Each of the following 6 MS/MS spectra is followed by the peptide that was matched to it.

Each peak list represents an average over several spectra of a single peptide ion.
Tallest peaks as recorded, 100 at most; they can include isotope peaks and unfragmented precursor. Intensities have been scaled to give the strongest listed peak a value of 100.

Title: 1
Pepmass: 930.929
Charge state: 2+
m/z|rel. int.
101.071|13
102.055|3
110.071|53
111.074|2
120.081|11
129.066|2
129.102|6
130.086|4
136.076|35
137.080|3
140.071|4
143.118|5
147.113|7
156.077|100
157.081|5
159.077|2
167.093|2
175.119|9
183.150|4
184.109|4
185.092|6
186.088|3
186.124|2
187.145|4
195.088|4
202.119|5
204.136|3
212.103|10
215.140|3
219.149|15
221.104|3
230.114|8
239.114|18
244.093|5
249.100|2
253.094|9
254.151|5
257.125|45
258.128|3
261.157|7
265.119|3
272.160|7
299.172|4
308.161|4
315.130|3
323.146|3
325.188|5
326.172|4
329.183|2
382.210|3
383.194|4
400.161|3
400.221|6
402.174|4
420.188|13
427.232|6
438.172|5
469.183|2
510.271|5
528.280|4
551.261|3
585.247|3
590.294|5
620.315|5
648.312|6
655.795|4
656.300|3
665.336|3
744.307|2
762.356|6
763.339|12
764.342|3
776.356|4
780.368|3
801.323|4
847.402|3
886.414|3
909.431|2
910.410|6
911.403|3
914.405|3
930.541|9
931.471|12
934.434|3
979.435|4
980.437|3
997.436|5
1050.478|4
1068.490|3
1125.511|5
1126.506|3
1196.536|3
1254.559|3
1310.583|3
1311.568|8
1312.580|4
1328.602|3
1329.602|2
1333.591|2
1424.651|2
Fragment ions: 101.071 = a1+; 102.055 = Imm-E; 110.071 = Imm-H; 111.074 = Imm-H isotope; 120.081 = Imm-F; 129.066 = int(AG); 136.076 = Imm-Y; 137.080 = Imm-Y isotope; 156.077 = y1+; 157.081 = y1+ isotope; 159.077 = int(SA); 186.088 = int(GQ); 187.145 = int(TL-CO); 202.119 = a2+; 212.103 = b2-H2O+; 215.140 = int(TL); 230.114 = b2+; 239.114 = y2-H2O+; 244.093 = int(GEG); 253.094 = int(HD); 254.151 = int(TLG-H2O); 257.125 = y2+; 258.128 = y2+ isotope; 265.119 = int(YT); 272.160 = int(TLG); 299.172 = int(LGQ); 315.130 = int(AGEG); 323.146 = int(GQH); 325.188 = b3-H2O+; 326.172 = b3-NH3+; 382.210 = b4-H2O+; 383.194 = b4-NH3+; 400.161 = int(HDF); 400.221 = b4+; 402.174 = y3-H2O+; 420.188 = y3+; 438.172 = int(GQHD); 510.271 = b5-H2O+; 528.280 = b5+; 590.294 = y5+; 648.312 = b6-NH3+; 655.795 = b13-H2O++; 656.300 = b13-H2O++ isotope; 665.336 = b6+; 762.356 = b7-H2O+; 763.339 = b7-NH3+; 764.342 = b7-NH3+ isotope; 776.356 = y7+; 780.368 = b7+; 847.402 = y8+; 909.431 = b8-H2O+; 910.410 = b8-NH3+; 911.403 = b8-NH3+ isotope; 934.434 = y9+; 997.436 = b9-NH3+; 1068.490 = b10-NH3+; 1125.511 = b11-NH3+; 1126.506 = b11-NH3+ isotope; 1196.536 = y11+; 1254.559 = b12-NH3+; 1310.583 = b13-H2O+; 1311.568 = b13-NH3+; 1312.580 = b13-NH3+ isotope; 1328.602 = b13+; 1329.602 = b13+ isotope; 1333.591 = y12+; 1424.651 = b14-NH3+
Rank 1: QTLGQHDFSAGEGLYTH, probability 99%

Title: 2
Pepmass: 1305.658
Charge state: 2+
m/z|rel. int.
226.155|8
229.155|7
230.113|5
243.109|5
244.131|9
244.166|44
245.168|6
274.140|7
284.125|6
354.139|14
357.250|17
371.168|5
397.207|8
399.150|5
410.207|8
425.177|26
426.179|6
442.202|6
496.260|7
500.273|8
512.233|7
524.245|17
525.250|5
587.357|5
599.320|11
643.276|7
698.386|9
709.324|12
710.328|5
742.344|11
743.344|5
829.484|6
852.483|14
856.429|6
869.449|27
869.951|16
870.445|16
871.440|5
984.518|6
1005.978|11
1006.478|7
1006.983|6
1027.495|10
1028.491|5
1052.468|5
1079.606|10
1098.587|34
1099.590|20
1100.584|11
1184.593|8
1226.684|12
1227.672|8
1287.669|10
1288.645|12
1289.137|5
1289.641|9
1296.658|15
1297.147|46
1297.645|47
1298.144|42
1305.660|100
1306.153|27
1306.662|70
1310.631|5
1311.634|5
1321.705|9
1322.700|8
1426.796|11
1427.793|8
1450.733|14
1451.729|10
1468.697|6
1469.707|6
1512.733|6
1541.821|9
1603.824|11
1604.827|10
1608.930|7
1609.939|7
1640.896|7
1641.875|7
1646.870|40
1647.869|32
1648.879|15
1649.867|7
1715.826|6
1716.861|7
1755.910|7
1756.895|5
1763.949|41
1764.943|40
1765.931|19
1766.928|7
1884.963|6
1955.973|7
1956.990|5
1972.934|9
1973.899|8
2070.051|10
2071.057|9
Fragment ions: 226.155 = y2-H2O+; 243.109 = b2+; 244.166 = y2+; 245.168 = y2+ isotope; 354.139 = b4-NH3+; 357.250 = y3+; 371.168 = b4+; 399.150 = int(PGDE); 425.177 = b5-NH3+; 426.179 = b5-NH3+ isotope; 442.202 = b5+; 512.233 = int(PGDEI); 524.245 = b6-NH3+; 525.250 = b6-NH3+ isotope; 587.357 = y5+; 643.276 = int(PGDEIM); 709.324 = b8-NH3+; 710.328 = b8-NH3+ isotope; 829.484 = y7+; 869.449 = y16-H2O++; 869.951 = y16-H2O++ isotope; 870.445 = y16-H2O++ 2nd isotope; 984.518 = y9-NH3+; 1052.468 = b11-NH3+; 1098.587 = y10+; 1099.590 = y10+ isotope; 1100.584 = y10+ 2nd isotope; 1184.593 = y23++; 1226.684 = y11+; 1227.672 = y11+ isotope; 1296.658 = p-H2O++; 1297.147 = p-NH3++; 1297.645 = p-NH3++ isotope; 1298.144 = p-NH3++ 2nd isotope; 1305.660 = p++; 1306.153 = p++ isotope; 1306.662 = p++ 2nd isotope; 1426.796 = y13+; 1427.793 = y13+ isotope; 1512.733 = b15+; 1541.821 = y14+; 1640.896 = y15+; 1641.875 = y15+ isotope; 1755.910 = y16+; 1756.895 = y16+ isotope; 1884.963 = y17+; 1955.973 = y18+; 1956.990 = y18+ isotope; 2070.051 = y19+; 2071.057 = y19+ isotope
Rank 1: QNGAAVNAEDVDSLKPGDEIMVLPK, probability 99%

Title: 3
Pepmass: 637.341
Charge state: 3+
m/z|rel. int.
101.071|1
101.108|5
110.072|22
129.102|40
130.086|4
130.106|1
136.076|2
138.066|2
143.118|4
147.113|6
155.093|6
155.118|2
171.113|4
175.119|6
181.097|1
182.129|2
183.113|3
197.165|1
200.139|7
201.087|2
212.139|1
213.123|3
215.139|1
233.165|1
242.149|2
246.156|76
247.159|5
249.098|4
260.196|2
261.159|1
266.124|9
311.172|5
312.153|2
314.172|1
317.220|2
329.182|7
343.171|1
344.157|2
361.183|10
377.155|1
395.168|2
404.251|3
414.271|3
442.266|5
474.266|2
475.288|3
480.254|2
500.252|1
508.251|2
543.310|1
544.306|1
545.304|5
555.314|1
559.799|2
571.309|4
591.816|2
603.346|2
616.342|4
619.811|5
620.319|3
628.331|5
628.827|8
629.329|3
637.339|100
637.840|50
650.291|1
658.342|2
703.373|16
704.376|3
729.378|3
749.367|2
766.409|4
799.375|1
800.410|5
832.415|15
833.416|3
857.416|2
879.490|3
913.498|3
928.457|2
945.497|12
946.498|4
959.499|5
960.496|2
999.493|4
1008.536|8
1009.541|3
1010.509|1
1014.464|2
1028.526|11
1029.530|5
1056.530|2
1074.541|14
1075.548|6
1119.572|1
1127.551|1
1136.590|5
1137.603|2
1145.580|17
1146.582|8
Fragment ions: 101.108 = Imm-K; 175.119 = y1+; 181.097 = y3++; 200.139 = int(KA); 201.087 = int(AE); 246.156 = y2+; 247.159 = y2+ isotope; 311.172 = int(KAE-H2O); 314.172 = int(AEL); 329.182 = int(KAE); 343.171 = y3-H2O+; 344.157 = y3-NH3+; 361.183 = y3+; 442.266 = int(KAEL); 474.266 = y4+; 545.304 = y5+; 616.342 = y6+; 628.331 = y12-H2O++; 628.827 = y12-NH3++; 629.329 = y12-NH3++ isotope; 637.339 = p+++; 703.373 = y7+; 704.376 = y7+ isotope; 766.409 = b15-H2O++; 832.415 = y8+; 833.416 = y8+ isotope; 945.497 = y9+; 946.498 = y9+ isotope; 1056.530 = y10-H2O+; 1074.541 = y10+; 1075.548 = y10+ isotope; 1145.580 = y11+; 1146.582 = y11+ isotope
Rank 1: Q[Gln->pyro-Glu]ALNARKAELESAALN[Deamidated]AR, probability 99%

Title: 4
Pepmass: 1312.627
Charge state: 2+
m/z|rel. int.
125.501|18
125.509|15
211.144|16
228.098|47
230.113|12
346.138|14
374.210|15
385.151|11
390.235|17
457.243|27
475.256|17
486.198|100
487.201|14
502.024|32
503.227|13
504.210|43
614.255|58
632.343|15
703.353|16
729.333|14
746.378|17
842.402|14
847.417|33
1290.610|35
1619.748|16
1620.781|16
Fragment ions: 211.144 = int(PL); 230.113 = int(TQ); 346.138 = b3+; 374.210 = int(PLY); 385.151 = b4-H2O+; 390.235 = y4+; 475.256 = int(PLYT); 486.198 = b5-H2O+; 487.201 = b5-H2O+ isotope; 504.210 = b5+; 614.255 = b6-H2O+; 632.343 = y6+; 703.353 = y14++; 729.333 = b7+; 746.378 = y7+; 842.402 = b8+; 847.417 = y8+; 1290.610 = y13+; 1619.748 = y16+
Rank 1: Q[Gln->pyro-Glu]FSGTQPLYTLDGDGTLTNNQSGVK, probability 90%

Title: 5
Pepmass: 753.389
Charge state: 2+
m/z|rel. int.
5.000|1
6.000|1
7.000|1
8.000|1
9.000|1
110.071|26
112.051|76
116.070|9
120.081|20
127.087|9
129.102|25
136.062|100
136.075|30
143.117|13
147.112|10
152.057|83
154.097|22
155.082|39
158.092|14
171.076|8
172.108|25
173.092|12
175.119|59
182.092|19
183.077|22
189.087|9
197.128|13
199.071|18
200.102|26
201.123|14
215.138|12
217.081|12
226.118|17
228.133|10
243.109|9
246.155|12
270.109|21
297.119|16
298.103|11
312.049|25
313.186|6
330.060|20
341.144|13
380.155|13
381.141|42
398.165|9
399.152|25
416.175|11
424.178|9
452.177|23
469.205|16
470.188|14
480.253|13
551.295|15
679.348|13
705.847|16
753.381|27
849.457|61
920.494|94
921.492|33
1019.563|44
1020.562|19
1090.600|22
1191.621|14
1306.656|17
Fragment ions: 136.075 = Imm-Y; 155.082 = int(TA-H2O); 158.092 = y1-NH3+; 172.108 = a2+; 173.092 = int(TA); 175.119 = y1+; 182.092 = b2-H2O+; 183.077 = b2-NH3+; 189.087 = int(DT-CO); 199.071 = int(DT-H2O); 200.102 = b2+; 217.081 = int(DT); 228.133 = int(VAG); 246.155 = y2+; 297.119 = b3-H2O+; 298.103 = b3-NH3+; 313.186 = int(LQA); 398.165 = b4-H2O+; 399.152 = b4-NH3+; 416.175 = b4+; 469.205 = b5-H2O+; 470.188 = b5-NH3+; 480.253 = y4+; 551.295 = y5+; 679.348 = y6+; 753.381 = p++; 849.457 = y8+; 920.494 = y9+; 921.492 = y9+ isotope; 1019.563 = y10+; 1020.562 = y10+ isotope; 1090.600 = y11+; 1191.621 = y12+; 1306.656 = y13+
Rank 1: QADTAVAGLQAAYAR, probability 99%

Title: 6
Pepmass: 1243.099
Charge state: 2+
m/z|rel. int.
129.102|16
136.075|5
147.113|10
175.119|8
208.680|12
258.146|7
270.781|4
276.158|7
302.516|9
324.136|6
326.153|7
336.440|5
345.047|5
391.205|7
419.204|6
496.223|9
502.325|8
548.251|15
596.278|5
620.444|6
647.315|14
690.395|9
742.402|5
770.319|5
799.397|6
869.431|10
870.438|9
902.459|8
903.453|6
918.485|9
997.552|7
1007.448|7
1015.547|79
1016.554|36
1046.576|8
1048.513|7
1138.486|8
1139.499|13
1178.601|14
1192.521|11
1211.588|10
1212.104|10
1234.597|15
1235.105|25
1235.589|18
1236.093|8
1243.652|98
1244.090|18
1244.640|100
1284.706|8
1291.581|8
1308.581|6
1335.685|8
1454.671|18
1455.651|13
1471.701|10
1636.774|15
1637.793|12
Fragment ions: 129.102 = y1-H2O+; 136.075 = Imm-Y; 147.113 = y1+; 258.146 = y2-H2O+; 276.158 = y2+; 324.136 = int(GHE); 391.205 = a4+; 419.204 = b4+; 502.325 = y4+; 548.251 = b5+; 647.315 = b6+; 690.395 = y6+; 869.431 = y16++; 1007.448 = b10+; 1178.601 = y22-H2O++; 1192.521 = b12+; 1234.597 = p-NH3++; 1235.105 = p-NH3++ isotope; 1235.589 = p-NH3++ 2nd isotope; 1236.093 = p-NH3++ 3rd isotope; 1291.581 = b13+; 1454.671 = b14+; 1455.651 = b14+ isotope
Rank 1: Q[Gln->pyro-Glu]LGHEVTGSDANVYPPM[Oxidation]STLLEK, probability 99%

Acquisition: Sample source (organism): Escherichia coli. The spectra were recorded with HCD fragmentation.